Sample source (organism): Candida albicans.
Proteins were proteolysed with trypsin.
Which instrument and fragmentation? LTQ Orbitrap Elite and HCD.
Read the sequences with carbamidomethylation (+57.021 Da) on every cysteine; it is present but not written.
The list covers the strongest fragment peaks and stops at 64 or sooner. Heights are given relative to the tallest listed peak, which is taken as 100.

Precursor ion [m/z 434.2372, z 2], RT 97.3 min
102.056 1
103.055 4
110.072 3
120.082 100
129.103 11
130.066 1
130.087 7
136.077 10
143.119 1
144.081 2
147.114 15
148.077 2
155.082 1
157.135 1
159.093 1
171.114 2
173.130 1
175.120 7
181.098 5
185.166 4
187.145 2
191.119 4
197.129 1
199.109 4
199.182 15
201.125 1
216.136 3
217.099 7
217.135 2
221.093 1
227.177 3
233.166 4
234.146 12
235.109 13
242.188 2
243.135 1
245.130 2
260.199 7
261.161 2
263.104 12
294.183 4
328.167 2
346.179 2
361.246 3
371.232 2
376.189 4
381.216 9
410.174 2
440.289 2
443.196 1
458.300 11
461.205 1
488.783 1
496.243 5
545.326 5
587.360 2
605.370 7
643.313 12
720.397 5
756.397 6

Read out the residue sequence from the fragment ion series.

A neutral mass of 866.460 Da follows from the precursor at m/z 434.2372 with charge 2+.

With water plus a proton (19.018) as the starting point, the y ladder from the C-terminus reads:
y1 147.114: +128.096 = K
y2 260.199: +113.085 = L/I
y3 361.246: +101.047 = T
y4 458.300: +97.054 = P
y5 605.370: +147.070 = F
y6 720.397: +115.027 = D
From the last y ion to the whole peptide (MH+): 147.07 = F

For the b series, read from the N-terminus and start from a proton (1.007):
b2 263.104: +262.097 = maybe D + F, or M + M; order not shown
b3 410.174: +147.070 = F

FDFPTLK is the matched peptide, and its calculated mass is 866.454 Da. Caveat: nothing in these steps tells L from I.

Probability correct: 0.99
Fragment ions: 147.114 y(1) | 260.199 y(2) | 361.246 y(3) | 458.300 y(4) | 605.370 y(5) | 720.397 y(6) | 263.104 b(2) | 410.174 b(3) | 129.103 y(1)-H2O | 130.087 y(1)-NH3 | 242.188 y(2)-H2O | 440.289 y(4)-H2O | 587.360 y(5)-H2O | 294.183 y(5)-H2O++ | 235.109 a(2) | 171.114 int PT-CO | 181.098 int PT-H2O | 199.109 int PT | 217.135 int FP-CO | 245.130 int FP | 328.167 int FPT-H2O | 346.179 int FPT | 461.205 int DFPT | 120.082 F immonium